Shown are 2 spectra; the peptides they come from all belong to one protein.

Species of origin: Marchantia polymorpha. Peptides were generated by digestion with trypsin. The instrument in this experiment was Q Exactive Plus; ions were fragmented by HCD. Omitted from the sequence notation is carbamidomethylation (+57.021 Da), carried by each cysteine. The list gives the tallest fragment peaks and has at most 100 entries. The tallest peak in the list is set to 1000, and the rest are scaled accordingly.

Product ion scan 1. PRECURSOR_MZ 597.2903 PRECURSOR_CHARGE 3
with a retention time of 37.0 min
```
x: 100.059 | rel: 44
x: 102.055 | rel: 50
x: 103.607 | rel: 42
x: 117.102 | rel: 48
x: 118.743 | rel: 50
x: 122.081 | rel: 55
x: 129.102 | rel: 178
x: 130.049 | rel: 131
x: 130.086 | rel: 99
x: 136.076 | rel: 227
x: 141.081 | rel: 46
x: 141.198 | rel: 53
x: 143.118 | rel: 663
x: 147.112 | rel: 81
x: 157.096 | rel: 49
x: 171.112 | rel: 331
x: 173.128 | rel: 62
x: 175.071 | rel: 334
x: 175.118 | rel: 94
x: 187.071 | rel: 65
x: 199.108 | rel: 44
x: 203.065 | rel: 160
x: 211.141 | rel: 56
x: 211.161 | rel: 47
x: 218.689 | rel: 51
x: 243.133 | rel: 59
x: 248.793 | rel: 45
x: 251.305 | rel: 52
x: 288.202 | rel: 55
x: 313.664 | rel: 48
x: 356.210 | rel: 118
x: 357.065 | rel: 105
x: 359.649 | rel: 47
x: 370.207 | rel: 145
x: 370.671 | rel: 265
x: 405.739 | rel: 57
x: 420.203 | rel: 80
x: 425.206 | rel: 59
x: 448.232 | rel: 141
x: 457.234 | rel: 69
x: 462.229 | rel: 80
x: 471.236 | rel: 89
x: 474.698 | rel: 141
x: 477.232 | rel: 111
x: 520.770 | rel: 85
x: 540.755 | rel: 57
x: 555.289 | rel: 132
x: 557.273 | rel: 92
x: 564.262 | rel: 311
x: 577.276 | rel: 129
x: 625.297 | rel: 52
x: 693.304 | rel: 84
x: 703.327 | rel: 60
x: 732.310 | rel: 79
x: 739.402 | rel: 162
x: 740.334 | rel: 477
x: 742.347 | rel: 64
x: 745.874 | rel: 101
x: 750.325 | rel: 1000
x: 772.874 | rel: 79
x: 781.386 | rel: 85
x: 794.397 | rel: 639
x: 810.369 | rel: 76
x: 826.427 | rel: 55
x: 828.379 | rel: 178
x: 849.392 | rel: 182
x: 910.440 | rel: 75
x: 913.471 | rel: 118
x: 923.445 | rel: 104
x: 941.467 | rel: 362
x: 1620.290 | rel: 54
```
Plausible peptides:
1. DSPTRPSSLVGESGGSEK, probability 99%
Ion assignments: y8 (750.325), y16 2+ (794.397), b9 (941.467), a2 (175.071), internal PT-CO (171.112), y6 (564.262), y9 (849.392), b8 (828.379), y1-H2O (129.102), b2 (203.065), a9 (913.471), y5 (477.232), b9-H2O (923.445), y15 2+ (745.874), y1-NH3 (130.086), b5 (557.273), b9 2+ (471.236), b10 2+ (520.770), y7 (693.304), y1 (147.112), b9-H2O 2+ (462.229), y4 (420.203), y8-H2O (732.310), b8-H2O (810.369), internal GE (187.071), imm. E (102.055), internal VG (157.096), internal PT (199.108)

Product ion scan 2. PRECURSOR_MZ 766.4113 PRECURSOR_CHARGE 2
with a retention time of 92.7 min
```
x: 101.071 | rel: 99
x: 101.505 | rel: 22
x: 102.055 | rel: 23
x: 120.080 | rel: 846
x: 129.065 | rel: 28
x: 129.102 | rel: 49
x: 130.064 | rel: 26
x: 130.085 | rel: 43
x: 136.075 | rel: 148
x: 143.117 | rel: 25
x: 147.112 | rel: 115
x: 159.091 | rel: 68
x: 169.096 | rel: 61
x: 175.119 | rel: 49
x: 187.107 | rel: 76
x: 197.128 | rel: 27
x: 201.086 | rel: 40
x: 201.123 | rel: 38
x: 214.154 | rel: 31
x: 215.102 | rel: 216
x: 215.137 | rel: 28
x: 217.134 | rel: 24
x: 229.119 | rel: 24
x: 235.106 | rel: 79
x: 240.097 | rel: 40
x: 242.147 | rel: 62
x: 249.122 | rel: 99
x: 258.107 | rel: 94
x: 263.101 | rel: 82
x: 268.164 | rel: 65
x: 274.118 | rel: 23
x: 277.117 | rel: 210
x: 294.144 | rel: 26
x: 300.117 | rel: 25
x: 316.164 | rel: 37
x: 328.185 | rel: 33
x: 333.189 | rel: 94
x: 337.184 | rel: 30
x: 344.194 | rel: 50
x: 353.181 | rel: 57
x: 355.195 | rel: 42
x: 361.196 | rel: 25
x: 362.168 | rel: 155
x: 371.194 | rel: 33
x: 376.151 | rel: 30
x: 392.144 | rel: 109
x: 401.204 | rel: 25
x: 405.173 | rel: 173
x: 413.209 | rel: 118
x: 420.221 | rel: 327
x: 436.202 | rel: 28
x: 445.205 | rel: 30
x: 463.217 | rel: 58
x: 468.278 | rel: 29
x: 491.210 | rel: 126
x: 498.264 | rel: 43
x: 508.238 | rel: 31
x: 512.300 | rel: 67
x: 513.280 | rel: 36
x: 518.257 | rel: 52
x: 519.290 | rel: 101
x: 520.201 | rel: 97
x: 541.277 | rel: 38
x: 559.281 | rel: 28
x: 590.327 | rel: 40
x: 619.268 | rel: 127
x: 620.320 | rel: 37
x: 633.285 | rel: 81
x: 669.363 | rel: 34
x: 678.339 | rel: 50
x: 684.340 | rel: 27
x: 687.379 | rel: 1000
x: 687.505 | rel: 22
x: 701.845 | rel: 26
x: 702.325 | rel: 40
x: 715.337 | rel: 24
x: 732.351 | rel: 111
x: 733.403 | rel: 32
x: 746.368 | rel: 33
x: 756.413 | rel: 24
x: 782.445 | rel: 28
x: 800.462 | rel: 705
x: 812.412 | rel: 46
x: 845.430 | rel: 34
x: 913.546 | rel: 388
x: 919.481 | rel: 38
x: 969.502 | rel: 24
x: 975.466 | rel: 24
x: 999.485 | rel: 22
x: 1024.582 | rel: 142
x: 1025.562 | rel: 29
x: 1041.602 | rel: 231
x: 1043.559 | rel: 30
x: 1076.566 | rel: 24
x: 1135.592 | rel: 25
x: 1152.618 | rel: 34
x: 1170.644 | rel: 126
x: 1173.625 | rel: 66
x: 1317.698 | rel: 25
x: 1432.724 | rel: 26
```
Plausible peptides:
1. VDFEQILPAVSWK, probability 99%
Ion assignments: y6 (687.379), imm. F (120.080), y7 (800.462), y8 (913.546), y3 (420.221), y9 (1041.602), b2 (215.102), internal FE (277.117), internal FEQ (405.173), b3 (362.168), y9-NH3 (1024.582), b5 (619.268), b4 (491.210), y10 (1170.644), y1 (147.112), b6 (732.351), internal DFE (392.144), y4 (519.290), internal FE-CO (249.122), imm. Q (101.071), internal DFEQ (520.201), internal EQ (258.107), y2 (333.189), internal DF (263.101), internal DF-CO (235.106), a2 (187.107), imm. W (159.091), y9-H2O 2+ (512.300), internal PAV (268.164), internal QI (242.147), internal PA (169.096), a4 (463.217), internal FEQI (518.257), y6 2+ (344.194), y1-H2O (129.102), y1-NH3 (130.085), internal EQ-H2O (240.097), y5 (590.327), internal PAVSW (541.277), y2-NH3 (316.164), y6-H2O (669.363), b7 (845.430), internal QI-CO (214.154), y7-H2O (782.445), y12 (1432.724), y11 (1317.698), internal SW (274.118), imm. E (102.055)
Probable second peptide in the scan: IPSGESIQYFPSDLSVLESVK (3+), giving b4 (355.195), b8 (812.412), b9 (975.466), y11 (1173.625)

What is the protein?
NAD-dependent epimerase/dehydratase domain-containing protein (AXG93_1757s1090, A0A176WNV3).

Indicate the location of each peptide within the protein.
DSPTRPSSLVGESGGSEK (78-95), VDFEQILPAVSWK (465-477).

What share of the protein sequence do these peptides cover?
In residues: 31 of 491, or 6%.